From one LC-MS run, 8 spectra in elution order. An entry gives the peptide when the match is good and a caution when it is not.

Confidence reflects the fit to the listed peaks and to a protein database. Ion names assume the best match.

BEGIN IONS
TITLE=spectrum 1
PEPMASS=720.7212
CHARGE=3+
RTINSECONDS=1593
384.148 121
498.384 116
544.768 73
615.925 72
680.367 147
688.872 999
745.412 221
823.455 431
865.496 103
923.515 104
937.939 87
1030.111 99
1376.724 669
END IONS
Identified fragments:
688.872  y12++
1376.724  y12
823.455  y15++
745.412  y13++
680.367  y12-NH3++
384.148  b4-H2O
923.515  y17++
865.496  y7
Putative IDs:
* EGQSIGVIPEGIDKNGKPH(+57.02)K - 0.15
* EGQSIGVIPEGIDK(+57.02)NGKPHK - 0.10
* EGQSIGVIPEGIDKNGK(+57.02)PHK - 0.10
The fragments leave the site open.

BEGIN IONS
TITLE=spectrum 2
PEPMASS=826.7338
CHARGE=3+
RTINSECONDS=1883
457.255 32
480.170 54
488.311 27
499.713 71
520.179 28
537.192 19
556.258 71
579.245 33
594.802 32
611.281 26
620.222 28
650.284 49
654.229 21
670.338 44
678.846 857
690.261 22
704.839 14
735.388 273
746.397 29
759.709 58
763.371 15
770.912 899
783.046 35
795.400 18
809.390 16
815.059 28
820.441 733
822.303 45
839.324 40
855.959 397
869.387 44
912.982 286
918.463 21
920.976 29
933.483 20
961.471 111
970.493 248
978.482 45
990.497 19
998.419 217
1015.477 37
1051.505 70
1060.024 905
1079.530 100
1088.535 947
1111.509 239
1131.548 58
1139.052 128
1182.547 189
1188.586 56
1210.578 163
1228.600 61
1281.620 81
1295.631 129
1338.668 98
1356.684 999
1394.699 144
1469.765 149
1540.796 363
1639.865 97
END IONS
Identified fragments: no assignments
Putative IDs: not identified

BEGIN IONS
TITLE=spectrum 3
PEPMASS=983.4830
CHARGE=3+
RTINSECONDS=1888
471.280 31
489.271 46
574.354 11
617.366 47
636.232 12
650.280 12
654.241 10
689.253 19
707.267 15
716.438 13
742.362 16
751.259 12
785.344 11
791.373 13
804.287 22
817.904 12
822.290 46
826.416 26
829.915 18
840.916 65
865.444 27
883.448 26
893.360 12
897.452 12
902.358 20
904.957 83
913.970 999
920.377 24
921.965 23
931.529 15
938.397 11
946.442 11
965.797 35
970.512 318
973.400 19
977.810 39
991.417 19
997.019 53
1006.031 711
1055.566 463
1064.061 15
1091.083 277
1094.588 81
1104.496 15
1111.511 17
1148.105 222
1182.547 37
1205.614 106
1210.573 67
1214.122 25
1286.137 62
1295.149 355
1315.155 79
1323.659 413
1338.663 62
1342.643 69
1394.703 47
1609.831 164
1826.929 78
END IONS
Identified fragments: no assignments
Putative IDs: unknown

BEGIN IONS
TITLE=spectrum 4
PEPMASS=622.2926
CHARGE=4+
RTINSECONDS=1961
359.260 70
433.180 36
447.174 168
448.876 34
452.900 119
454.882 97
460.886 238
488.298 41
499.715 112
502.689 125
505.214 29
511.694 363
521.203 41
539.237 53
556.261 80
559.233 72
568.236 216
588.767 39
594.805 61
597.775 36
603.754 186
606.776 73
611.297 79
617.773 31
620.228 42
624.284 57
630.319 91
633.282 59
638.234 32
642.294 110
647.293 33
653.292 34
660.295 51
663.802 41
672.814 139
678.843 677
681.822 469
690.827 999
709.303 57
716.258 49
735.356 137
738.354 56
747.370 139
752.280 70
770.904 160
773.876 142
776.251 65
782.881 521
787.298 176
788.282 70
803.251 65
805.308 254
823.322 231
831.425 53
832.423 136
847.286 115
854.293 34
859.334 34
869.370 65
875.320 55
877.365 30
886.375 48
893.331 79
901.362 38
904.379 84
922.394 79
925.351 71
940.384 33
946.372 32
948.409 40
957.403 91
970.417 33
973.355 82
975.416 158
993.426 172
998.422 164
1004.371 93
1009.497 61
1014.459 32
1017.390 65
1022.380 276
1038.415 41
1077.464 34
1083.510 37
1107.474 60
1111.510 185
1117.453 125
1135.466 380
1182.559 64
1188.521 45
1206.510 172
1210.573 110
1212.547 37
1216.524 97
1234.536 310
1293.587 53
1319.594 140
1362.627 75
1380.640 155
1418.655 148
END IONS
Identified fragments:
690.827  y13++
782.881  y15++
681.822  y13-H2O++
805.308  b9-H2O
460.886  y13+++
823.322  b9
993.426  b11
975.416  b11-H2O
1380.640  y13
773.876  y15-H2O++
747.370  y14++
832.423  y16++
642.294  y12++
904.379  b10-H2O
922.394  b10
1362.627  y13-H2O
606.776  y11++
359.260  y3
752.280  b8
633.282  y12-H2O++
738.354  y14-H2O++
620.228  b7-H2O
488.298  y4
1212.547  y11
1083.510  y21-H2O++
597.775  y11-H2O++
638.234  b7
Putative IDs:
* GGSTGYDNAVALPAGGRGDEEELVK with an aluminium ion in place of three protons (+23.958 Da) (unlocalised) - 0.40

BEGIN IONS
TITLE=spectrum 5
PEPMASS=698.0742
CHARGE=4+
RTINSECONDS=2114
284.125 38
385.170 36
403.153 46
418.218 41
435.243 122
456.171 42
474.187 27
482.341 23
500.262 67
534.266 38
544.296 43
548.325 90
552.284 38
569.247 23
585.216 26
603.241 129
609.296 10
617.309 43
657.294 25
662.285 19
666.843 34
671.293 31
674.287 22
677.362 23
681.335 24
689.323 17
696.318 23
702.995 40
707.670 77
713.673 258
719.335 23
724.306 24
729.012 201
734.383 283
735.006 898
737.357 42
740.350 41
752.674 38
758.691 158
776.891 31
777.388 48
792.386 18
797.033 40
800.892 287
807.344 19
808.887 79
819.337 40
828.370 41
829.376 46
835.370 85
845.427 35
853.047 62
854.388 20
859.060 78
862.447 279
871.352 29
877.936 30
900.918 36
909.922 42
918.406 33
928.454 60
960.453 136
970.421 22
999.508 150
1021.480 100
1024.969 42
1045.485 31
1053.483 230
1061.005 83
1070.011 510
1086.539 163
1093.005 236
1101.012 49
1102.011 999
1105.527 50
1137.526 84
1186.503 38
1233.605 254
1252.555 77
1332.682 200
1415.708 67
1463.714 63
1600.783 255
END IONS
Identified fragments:
1102.011  y18++
735.006  y18+++
800.892  y13++
734.383  y6
862.447  y7
1600.783  y13
1233.605  y10
1093.005  y18-H2O++
1053.483  y17++
1332.682  y11
1086.539  y9
758.691  y19+++
999.508  y8
960.453  y15++
603.241  int(PGETW(+31.99))
435.243  y3
548.325  y4
835.370  y21+++
1137.526  y19++
859.060  y22+++
1252.555  y21++
500.262  y8++
1463.714  y12
617.309  y10++
1024.969  y16++
909.922  y14++
418.218  y3-NH3
797.033  y20+++
284.125  int(DAP)
534.266  y13+++
900.918  y14-H2O++
845.427  y7-NH3
666.843  y11++
677.362  y5
792.386  y13-NH3++
Putative IDs:
* ITADDAPGETW(+31.99)HMVFSHQGEIPYR - 0.90

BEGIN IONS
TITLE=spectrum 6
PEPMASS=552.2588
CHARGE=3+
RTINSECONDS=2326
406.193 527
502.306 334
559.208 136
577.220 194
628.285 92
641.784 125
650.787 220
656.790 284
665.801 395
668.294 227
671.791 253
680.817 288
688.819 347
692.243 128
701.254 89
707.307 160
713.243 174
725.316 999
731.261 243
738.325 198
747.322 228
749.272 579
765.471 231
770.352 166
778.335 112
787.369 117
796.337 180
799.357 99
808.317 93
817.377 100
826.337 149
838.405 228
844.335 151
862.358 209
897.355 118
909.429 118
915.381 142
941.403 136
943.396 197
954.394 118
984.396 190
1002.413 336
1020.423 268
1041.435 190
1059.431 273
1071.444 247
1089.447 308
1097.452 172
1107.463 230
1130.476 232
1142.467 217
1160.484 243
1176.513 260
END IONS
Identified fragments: no assignments
Putative IDs: none found

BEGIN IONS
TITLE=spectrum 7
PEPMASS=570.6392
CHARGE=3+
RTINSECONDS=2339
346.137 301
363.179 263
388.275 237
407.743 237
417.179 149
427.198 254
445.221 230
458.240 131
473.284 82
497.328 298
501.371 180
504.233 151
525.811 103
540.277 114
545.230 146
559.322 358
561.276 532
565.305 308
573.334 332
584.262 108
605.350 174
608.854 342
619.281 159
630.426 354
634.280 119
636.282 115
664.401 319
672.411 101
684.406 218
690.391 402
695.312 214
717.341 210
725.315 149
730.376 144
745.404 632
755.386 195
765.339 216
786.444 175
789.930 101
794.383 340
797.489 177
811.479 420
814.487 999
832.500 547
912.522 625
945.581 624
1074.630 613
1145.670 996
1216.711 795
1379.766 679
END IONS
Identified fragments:
814.487  y6-H2O
1145.670  y9
1216.711  y10
1379.766  y11
745.404  y12-H2O++
945.581  y7
1074.630  y8
832.500  y6
690.391  y11++
630.426  y5
608.854  y10++
573.334  y9++
407.743  y6-H2O++
765.339  b7
501.371  y4
636.282  b6
789.930  y13++
473.284  y7++
Putative IDs:
* MAQYAAELW(+15.99)ELLKK - 0.90

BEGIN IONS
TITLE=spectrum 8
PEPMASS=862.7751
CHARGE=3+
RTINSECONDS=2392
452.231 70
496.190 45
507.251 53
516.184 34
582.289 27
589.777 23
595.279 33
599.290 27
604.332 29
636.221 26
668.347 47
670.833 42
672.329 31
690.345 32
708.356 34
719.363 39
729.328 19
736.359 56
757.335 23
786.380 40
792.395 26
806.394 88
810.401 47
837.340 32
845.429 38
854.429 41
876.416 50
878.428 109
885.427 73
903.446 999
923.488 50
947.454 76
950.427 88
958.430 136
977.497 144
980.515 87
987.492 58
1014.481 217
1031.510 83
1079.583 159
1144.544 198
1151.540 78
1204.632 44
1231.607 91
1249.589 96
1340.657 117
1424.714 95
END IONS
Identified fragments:
903.446  y9
1014.481  y10-NH3
1079.583  b11
1424.714  b14-H2O
1231.607  y12
806.394  y8
980.515  b10
1031.510  y10
885.427  y9-H2O
452.231  y9++
507.251  b5-H2O
923.488  b9
810.401  b8
719.363  y7
672.329  y13-NH3++
604.332  y6
582.289  b6
792.395  b8-H2O
Putative IDs:
* S(-18.01)KPETGEVIGVFESLQPSDTDLGAK - 0.15
* SKPE(-18.01)TGEVIGVFESLQPSDTDLGAK - 0.10
* SKPET(-18.01)GEVIGVFESLQPSDTDLGAK - 0.10
The fragments leave the site open.

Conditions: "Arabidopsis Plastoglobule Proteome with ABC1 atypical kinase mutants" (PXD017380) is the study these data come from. Taxon: Arabidopsis thaliana. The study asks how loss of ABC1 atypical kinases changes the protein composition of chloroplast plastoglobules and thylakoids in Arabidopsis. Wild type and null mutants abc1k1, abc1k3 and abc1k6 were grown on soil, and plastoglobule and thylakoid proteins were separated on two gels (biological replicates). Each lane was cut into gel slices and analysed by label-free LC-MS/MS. Sample conditions: strain: Col-0; time: 2.5 weeks growth; medium: soil, 16 hour photoperiod. Proteins were proteolysed with trypsin. Which instrument? Q Exactive.